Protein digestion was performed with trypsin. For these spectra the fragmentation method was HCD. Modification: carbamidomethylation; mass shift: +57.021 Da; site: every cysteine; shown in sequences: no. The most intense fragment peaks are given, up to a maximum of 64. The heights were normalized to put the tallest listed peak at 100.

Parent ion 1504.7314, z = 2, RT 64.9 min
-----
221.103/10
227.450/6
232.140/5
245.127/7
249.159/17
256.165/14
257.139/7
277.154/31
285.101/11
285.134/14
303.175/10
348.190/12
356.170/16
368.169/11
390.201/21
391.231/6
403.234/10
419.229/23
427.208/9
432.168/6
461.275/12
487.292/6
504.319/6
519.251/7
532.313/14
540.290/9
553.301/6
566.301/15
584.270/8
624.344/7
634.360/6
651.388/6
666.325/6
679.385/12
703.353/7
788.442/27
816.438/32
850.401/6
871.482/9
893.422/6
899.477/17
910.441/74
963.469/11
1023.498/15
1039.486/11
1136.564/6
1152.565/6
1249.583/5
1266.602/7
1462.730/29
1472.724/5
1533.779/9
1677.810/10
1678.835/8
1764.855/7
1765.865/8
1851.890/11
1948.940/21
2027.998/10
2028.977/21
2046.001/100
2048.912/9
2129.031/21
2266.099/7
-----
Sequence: LYIAAFHM(+15.99)PPSSGSAPVNLEPFFESAGR
Confidence: very high
Modifications: oxidation on M8
Molecular formula: C138H202N34O40S
Calculated monoisotopic mass: 3007.4538 Da
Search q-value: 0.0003
Precursor neutral mass: 3007.448 Da
Residues the ladder does not order: L1-Y2, I3-A4, G13-S14, P16-V17, P21-F22, E24-S25, G27-R28
Peak identities: y2+ at 232.140; internal PF at 245.127; a2+ at 249.159; internal IAA at 256.165; internal FH-CO at 257.139; b2+ at 277.154; internal HM(+15.99) at 285.101; internal FH at 285.134; y3+ at 303.175; internal YIA at 348.190; internal AFH at 356.170; internal IAAF at 403.234; internal YIAA at 419.229; internal AAFH at 427.208; internal FHM(+15.99) at 432.168; b4+ at 461.275; a5+ at 504.319; y5+ at 519.251; b5+ at 532.313; internal PVNLE at 553.301; a6+ at 651.388; y6+ at 666.325; b6+ at 679.385; a7+ at 788.442; b7+ at 816.438; y8-NH3+ at 893.422; b8-CH4SO+ at 899.477; y8+ at 910.441; b8+ at 963.469; y20++ at 1023.498; y9+ at 1039.486; y10+ at 1152.565; y11-NH3+ at 1249.583; y11+ at 1266.602; y13+ at 1462.730; precursor-CH4SO++ at 1472.724; y14+ at 1533.779; y16+ at 1677.810; y17+ at 1764.855; y17+ M+1 at 1765.865; y18+ at 1851.890; y19+ at 1948.940; y20-H2O+ at 2027.998; y20-NH3+ at 2028.977; y20+ at 2046.001; y21-CH4SO+ at 2129.031; y22-CH4SO+ at 2266.099